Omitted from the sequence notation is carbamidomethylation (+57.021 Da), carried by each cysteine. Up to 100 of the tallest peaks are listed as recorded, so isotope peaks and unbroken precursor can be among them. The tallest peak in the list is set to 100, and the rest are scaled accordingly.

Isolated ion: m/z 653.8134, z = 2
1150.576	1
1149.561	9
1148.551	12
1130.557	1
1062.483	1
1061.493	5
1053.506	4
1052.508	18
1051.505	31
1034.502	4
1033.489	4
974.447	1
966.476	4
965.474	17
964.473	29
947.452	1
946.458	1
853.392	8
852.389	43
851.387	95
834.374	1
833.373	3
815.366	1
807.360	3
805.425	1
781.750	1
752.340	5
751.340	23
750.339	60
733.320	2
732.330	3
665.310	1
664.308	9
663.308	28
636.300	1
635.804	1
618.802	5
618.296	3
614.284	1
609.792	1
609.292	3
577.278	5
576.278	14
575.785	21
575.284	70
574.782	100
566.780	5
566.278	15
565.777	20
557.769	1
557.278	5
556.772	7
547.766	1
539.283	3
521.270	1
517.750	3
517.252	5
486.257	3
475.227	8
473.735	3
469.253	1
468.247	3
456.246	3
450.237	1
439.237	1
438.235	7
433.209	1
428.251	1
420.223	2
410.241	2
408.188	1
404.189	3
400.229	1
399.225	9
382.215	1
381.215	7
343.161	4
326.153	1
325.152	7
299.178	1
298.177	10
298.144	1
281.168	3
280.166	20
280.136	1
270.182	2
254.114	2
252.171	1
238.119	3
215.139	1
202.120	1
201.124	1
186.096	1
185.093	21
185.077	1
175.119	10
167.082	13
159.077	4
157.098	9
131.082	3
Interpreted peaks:
- y1 +R, 175.119
- y3 +ND, 404.189
- y4 +A, 475.227
- y5 +T, 576.278
- y6 +S, 663.308
- y7 +S, 750.339
- y8 +T, 851.387
- y9 +L, 964.473
- y10 +S, 1051.505
- y11 +P, 1148.551
- y11^2, 574.782
- y12^2 +S, 618.296
- b2 +AS, 159.077
- b4 +PS, 343.161
- b5 +L, 456.246
- y7-H2O, 732.330
- y8-H2O, 833.373
- y9-H2O, 946.458
- y9-H2O^2, 473.735
- y10-H2O, 1033.489
- y10-H2O^2, 517.252
- y11-H2O^2, 565.777
- y12-H2O^2, 609.292
- b3-H2O, 238.119
- b4-H2O, 325.152
- b5-H2O, 438.235
- b6-H2O, 539.283
- a2, 131.082
- a5, 428.251
- SP-CO internal, 157.098
- SP-H2O internal, 167.082
- SP internal, 185.093
- SL internal, 201.124
- LT internal, 215.139
- PSL-H2O internal, 280.166
- PSL internal, 298.177
- PSLT internal, 399.225
- PSLTS internal, 486.257
- SP internal M+1, 186.096
- PSL-H2O internal M+1, 281.168
- PSL internal M+1, 299.178
- b4-H2O M+1, 326.153
- PSLT internal M+1, 400.229
- b5-H2O M+1, 439.237
- y10-H2O^2 M+1, 517.750
- y11-H2O^2 M+1, 566.278
- y11-H2O^2 M+2, 566.780
- y11^2 M+1, 575.284
- y11^2 M+2, 575.785
- y5 M+1, 577.278
- y12-H2O^2 M+1, 609.792
- y12^2 M+1, 618.802
- y6 M+1, 664.308
- y6 M+2, 665.310
- y7 M+1, 751.340
- y7 M+2, 752.340
- y8-H2O M+1, 834.374
- y8 M+1, 852.389
- y8 M+2, 853.392
- y9 M+1, 965.474
- y9 M+2, 966.476
- y10 M+1, 1052.508
- y10 M+2, 1053.506
- y11 M+1, 1149.561
Top hit: ASPSLTSSTANDR (confident, 99%)
Modified residues: none; Chemical formula: C51H87N17O23; Backbone bonds with an ion: 11 of 12; Protein's organism: Homo sapiens; Order taken from the database: N11-D12

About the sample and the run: The sample was sourced from Homo sapiens. Ion dissociation was performed by HCD.